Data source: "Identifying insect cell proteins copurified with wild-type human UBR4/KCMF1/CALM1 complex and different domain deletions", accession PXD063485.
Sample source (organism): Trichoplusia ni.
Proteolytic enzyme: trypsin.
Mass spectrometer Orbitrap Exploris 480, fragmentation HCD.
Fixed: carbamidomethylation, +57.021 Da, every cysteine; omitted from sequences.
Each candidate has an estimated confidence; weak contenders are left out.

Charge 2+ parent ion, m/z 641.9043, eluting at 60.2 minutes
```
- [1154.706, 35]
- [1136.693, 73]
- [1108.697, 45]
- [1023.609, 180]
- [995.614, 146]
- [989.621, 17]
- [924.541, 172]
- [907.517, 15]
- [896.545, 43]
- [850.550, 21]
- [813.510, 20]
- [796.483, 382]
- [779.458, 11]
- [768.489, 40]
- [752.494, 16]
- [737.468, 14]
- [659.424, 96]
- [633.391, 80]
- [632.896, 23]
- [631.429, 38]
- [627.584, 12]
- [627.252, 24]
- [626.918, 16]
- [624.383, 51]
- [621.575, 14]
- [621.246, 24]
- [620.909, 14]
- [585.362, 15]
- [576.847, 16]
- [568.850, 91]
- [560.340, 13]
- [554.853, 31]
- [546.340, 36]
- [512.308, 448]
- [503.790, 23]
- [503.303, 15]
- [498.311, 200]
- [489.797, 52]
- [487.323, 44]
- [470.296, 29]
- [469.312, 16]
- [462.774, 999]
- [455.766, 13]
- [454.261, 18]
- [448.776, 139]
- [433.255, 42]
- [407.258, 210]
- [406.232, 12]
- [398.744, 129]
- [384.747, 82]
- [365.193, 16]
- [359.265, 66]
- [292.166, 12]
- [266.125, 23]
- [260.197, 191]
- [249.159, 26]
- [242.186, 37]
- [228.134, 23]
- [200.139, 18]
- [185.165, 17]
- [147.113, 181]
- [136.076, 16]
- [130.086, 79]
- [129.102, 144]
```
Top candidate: LYRLLHQVLK 99%
Theoretical neutral mass: 1281.7921 Da
Precursor error: +1.5 ppm
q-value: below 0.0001
Protein match: Eukaryotic translation initiation factor 3 subunit M (LOC113508254, A0A7E5X1G5)
Organism: Trichoplusia ni
Observed mass: 1281.794 Da
Assigned peaks: 129.102 y1-H2O | 130.086 y1-NH3 | 136.076 immonium Y | 147.113 y1 | 200.139 internal QV-CO | 228.134 internal QV | 242.186 y2-H2O | 249.159 a2 | 260.197 y2 | 266.125 internal HQ | 359.265 y3 | 365.193 internal HQV | 398.744 b6²⁺ | 433.255 b3 | 454.261 b7-NH3²⁺ | 462.774 b7²⁺ | 469.312 y4-H2O | 470.296 y4-NH3 | 487.323 y4 | 503.303 b8-H2O²⁺ | 503.790 b8-NH3²⁺ | 512.308 b8²⁺ | 546.340 b4 | 560.340 b9-NH3²⁺ | 568.850 b9²⁺ | 576.847 y9-NH3²⁺ | 585.362 y9²⁺ | 624.383 y5 | 631.429 a5 | 632.896 prec-H2O²⁺ | 633.391 prec-NH3²⁺ | 659.424 b5 | 737.468 y6 | 768.489 a6 | 779.458 b6-NH3 | 796.483 b6 | 850.550 y7 | 896.545 a7 | 907.517 b7-NH3 | 924.541 b7 | 989.621 y8-NH3 | 995.614 a8 | 1023.609 b8 | 1108.697 a9 | 1136.693 b9